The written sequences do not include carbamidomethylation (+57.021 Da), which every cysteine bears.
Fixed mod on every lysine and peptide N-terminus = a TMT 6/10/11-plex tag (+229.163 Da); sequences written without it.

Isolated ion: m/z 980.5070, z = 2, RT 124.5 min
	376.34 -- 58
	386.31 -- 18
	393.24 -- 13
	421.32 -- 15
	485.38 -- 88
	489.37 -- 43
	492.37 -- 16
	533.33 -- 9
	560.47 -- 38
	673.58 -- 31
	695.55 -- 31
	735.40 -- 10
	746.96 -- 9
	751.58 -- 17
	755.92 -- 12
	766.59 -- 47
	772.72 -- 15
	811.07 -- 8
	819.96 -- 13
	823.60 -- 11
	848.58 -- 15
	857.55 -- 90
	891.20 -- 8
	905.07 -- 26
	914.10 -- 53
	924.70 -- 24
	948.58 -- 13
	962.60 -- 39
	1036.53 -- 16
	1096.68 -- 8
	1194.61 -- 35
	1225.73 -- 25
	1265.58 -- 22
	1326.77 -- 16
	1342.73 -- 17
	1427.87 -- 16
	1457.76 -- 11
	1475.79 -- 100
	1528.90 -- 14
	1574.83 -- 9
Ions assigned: 1475.79 -> y15; 485.38 -> b3; 766.59 -> b6; 1194.61 -> y12; 695.55 -> b5; 1225.73 -> b11; 924.70 -> b8; 1265.58 -> y13; 386.31 -> b2; 1427.87 -> b13; 1326.77 -> b12; 1036.53 -> y10; 1528.90 -> b14; 1457.76 -> y15-H2O; 823.60 -> b7; 735.40 -> y7; 1574.83 -> y16; 533.33 -> y5; 1096.68 -> b10
Suggested sequence: GVVPLAGTDGETTTQGLD
Assignment confidence: very strong, 99%
Chemical formula: C80[13C]4H139N20[15N]O32
Precursor error: -0.3 ppm
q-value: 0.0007
Organism: Homo sapiens
Observed mass: 1958.999 Da
Termini: one end was not made by the enzyme

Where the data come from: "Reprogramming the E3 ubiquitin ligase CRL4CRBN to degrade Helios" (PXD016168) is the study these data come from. Biological source: Homo sapiens. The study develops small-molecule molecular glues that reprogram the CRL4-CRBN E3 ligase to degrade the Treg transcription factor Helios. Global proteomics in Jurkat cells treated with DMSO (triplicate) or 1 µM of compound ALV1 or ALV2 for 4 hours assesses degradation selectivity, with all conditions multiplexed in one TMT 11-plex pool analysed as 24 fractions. Sample conditions: run type: fraction series; strain: Jurkat; material: cells; health: T-cell acute lymphoblastic leukemia cell line; time: 4 hours; tmt channels: vehicle (DMSO) x3, ALV1 1 µM, ALV2 1 µM; fraction: 17. Digestion protease: trypsin. Fragmentation: CID; instrument: Orbitrap Fusion Lumos. Expect fragment mass errors of up to 0.5 m/z.